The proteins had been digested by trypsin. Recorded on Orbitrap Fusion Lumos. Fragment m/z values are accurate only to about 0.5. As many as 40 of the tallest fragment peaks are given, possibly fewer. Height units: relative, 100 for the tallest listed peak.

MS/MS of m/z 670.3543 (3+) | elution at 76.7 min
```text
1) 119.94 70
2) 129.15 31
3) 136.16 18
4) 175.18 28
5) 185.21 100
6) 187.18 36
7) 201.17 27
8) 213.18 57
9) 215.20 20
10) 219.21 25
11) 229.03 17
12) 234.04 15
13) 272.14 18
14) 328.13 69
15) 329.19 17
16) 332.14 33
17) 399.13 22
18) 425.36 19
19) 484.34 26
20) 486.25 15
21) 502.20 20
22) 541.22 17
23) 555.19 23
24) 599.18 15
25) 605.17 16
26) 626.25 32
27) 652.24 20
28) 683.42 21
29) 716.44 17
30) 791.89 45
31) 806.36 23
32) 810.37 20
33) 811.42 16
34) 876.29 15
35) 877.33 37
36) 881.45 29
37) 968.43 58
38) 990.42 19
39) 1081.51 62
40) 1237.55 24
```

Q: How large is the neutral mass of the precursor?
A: It is 2008.041 Da, since (m/z − 1.00728) × 3 gives that value.

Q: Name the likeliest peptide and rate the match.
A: VLDVGC[+57.0215]GAGVLSAALASHSPK
Chance of being right: 99%
Not ruled out: none

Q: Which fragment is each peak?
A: y5 555.19 | y6 626.25 | y8 810.37 | y9 881.45 | y10 968.43 | y11 1081.51 | y11^2 541.22 | y13 1237.55 | y17^2 791.89 | b2 213.18 | b3 328.13 | b5 484.34 | a2 185.21 | y15^2 or b15-H2O^2 683.42